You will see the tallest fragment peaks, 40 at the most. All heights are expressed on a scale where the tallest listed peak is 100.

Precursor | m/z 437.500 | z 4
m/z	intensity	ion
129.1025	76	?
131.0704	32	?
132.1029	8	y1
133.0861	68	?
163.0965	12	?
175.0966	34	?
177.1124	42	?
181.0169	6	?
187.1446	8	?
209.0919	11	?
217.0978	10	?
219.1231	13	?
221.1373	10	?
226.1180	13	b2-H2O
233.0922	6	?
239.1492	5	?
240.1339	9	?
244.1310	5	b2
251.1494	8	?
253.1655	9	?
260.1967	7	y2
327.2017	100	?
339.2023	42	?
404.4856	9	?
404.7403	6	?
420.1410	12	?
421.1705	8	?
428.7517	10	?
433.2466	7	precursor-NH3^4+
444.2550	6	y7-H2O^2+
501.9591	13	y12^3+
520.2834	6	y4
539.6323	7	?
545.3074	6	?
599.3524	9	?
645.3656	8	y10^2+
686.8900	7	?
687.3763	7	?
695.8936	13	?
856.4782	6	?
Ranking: {"DKTLLRDEKKMEKL": 0.90}
Modified residues: none
Formula: C75H135N21O24S
Cleavages seen: 5 of 13
Taxon: Homo sapiens
Stretches of unproven order: D1-K2, T3-L4, L5-K10, M11-E12

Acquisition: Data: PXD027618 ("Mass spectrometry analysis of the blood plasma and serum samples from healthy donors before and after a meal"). The biological source of the sample is Homo sapiens. Conditions of this sample: material: blood serum; clinical group: healthy; extract: endogenous peptides (below 10 kDa ultrafiltrate, C18 desalted). The spectra come from peptides that were not subjected to protease digestion. Run on Q Exactive HF.